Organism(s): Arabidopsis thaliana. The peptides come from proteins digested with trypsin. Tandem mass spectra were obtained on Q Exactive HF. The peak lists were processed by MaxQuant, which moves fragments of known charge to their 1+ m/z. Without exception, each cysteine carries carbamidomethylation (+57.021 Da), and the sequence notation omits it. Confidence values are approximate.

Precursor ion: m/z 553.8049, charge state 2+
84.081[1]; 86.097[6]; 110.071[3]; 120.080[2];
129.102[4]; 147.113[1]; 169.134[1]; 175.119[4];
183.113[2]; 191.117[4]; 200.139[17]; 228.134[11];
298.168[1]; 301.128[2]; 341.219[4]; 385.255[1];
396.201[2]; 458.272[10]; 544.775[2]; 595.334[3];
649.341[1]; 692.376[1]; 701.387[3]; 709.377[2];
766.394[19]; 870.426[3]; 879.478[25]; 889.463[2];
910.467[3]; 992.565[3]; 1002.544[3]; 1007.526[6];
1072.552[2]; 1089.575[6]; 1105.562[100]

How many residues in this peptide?
Peptide length = 10 residues.

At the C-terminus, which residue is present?
The residue is arginine (R).

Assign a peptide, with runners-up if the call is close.
NLLGNHPVSR, probability 99%

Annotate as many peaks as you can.
879.478: y8, 766.394: y7, 200.139: a2, 228.134: b2, 458.272: y4, 86.097: Imm-L/I, 175.119: y1, 341.219: b3, 110.071: Imm-H, 595.334: y5, 992.565: y9, 709.377: y6, 649.341: b6, 298.168: y5^2

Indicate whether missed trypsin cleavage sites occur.
Zero.

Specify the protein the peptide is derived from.
RING-type domain-containing protein (AN1_LOCUS7867, A0A654EU98), residues 136 to 145; number of other genes with the same peptide: 5.